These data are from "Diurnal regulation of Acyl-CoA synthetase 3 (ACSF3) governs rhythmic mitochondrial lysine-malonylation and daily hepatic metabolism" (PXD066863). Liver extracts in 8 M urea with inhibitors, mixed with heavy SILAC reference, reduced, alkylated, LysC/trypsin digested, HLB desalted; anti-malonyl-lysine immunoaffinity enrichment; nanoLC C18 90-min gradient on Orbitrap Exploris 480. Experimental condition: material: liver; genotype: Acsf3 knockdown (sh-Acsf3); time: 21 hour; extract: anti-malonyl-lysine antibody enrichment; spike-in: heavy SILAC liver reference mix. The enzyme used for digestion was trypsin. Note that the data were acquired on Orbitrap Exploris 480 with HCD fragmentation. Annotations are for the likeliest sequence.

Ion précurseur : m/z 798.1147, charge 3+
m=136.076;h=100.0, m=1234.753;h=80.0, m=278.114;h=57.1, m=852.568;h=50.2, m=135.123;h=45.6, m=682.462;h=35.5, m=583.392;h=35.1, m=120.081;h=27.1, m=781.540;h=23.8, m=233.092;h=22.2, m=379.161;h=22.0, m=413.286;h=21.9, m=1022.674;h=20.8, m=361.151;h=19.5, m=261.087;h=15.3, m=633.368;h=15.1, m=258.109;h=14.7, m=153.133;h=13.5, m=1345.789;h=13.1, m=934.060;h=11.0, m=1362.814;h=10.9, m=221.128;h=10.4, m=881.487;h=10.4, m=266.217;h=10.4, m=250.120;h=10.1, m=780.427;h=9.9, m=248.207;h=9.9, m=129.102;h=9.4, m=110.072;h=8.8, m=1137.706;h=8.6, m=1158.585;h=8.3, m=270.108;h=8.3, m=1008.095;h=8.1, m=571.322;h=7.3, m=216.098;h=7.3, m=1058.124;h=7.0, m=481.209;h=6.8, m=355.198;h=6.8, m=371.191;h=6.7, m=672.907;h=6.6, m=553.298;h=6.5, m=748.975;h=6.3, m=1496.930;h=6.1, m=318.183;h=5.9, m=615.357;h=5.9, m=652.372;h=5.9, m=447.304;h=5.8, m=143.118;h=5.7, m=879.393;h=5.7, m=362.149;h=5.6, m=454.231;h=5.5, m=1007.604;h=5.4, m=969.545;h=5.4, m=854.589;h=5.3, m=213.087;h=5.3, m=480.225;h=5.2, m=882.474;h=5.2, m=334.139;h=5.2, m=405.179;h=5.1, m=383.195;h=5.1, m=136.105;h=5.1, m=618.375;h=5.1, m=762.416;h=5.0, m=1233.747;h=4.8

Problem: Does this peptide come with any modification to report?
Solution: Yes. Mods: a heavy SILAC label on K9 and a heavy SILAC label on K22.

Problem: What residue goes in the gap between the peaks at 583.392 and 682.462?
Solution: The separation is 99.070, consistent with valine (V) at residue mass 99.068.

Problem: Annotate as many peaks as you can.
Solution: 136.076 Y immonium, 1234.753 y12, 278.114 b2, 852.568 y8, 135.123 y1-H2O, 682.462 y6, 583.392 y5, 120.081 F immonium, 379.161 b3, 413.286 y3, 1022.674 y10, 361.151 b3-H2O, 261.087 b2-NH3, 258.109 GEA internal, 153.133 y1, 1345.789 y13-NH3, 934.060 y18^2, 1362.814 y13, 266.217 y2, 250.120 a2, 248.207 y2-H2O, 1137.706 y11, 1158.585 b10, 270.108 PDG internal, 216.098 NT internal, 1058.124 y20^2, 371.191 GEAL internal, 672.907 y13-H2O^2, 553.298 PDGIAV internal, 748.975 y14^2, 1496.930 y14, 318.183 GIF internal, 447.304 ALK(+6)Q internal, 879.393 b8-NH3, 454.231 PDGIA internal, 1007.604 y19^2, 213.087 PD internal, 334.139 FGE internal, 405.179 FGEA internal, 383.195 PDGI internal, 136.105 y1-NH3

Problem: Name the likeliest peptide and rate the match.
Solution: YNTFGEALK(+6)QPDGIAVVGIFLK(+6) (prob. 99%)

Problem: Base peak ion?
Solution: The annotation at m/z 136.076 is Y immonium, which stands for the immonium ion of tyrosine.

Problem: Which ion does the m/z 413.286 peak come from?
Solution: The annotation at m/z 413.286 is y3, which stands for the last 3 residues (FLK), charge 1+.

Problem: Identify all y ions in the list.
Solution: y1, y2, y3, y5, y6, y8, y10, y11, y12, y13, y14, y18, y19 and y20.

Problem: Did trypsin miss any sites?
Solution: Missed cleavages: none.